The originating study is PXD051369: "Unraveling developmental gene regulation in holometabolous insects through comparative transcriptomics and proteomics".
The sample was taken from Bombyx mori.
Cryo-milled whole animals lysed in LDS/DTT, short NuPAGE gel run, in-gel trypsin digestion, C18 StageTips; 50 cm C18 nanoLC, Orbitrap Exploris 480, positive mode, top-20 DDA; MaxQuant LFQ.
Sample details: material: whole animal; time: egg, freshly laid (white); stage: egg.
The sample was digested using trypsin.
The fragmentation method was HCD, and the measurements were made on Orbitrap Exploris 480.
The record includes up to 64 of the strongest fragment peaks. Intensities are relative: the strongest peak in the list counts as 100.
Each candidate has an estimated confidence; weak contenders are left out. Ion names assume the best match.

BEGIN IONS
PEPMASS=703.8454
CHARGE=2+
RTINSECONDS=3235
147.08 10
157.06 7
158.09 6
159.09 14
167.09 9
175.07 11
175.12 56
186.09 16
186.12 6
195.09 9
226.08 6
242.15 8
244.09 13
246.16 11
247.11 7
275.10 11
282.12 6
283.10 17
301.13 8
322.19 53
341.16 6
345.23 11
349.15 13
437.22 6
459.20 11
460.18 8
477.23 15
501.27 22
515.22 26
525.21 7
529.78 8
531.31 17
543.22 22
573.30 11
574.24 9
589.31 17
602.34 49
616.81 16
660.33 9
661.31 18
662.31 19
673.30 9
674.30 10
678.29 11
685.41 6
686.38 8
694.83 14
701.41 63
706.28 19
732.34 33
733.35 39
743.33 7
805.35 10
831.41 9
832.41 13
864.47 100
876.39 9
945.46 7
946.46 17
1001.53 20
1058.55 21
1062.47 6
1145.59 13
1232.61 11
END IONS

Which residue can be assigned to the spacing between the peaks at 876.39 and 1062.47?
The separation is 186.08, consistent with tryptophan (W) at residue mass 186.08.

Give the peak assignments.
864.47 is y_7; 701.41 is y_6; 175.12 is y_1; 602.34 is y_5; 515.22 is a_6; 501.27 is y_8^2; 543.22 is b_6; 1058.55 is y_9; 1001.53 is y_8; 706.28 is b_7; 531.31 is y_4; 616.81 is y_11^2; 159.09 is Imm-W; 244.09 is b_3-18; 1145.59 is y_10; 246.16 is y_2; 678.29 is a_7; 175.07 is b_2; 345.23 is y_3; 573.30 is y_10^2; 1232.61 is y_11; 147.08 is a_2; 805.35 is b_8; 876.39 is b_9; 167.09 is int GH-28; 660.33 is y_12^2; 195.09 is int GH; 529.78 is y_9^2; 301.13 is int HY; 525.21 is b_6-18; 157.06 is b_2-18; 282.12 is int SGH; 158.09 is y_1-17; 1062.47 is b_10

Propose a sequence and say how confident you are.
SSSSGHYVAWVAR, probability 0.99

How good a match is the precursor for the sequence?
Taking 703.8442 as the calculated m/z, the error equals +1.7 ppm.

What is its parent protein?
Ubiquitin carboxyl-terminal hydrolase (A0A8R2R0M3), residues 435 to 447; number of other genes with the same peptide: 1.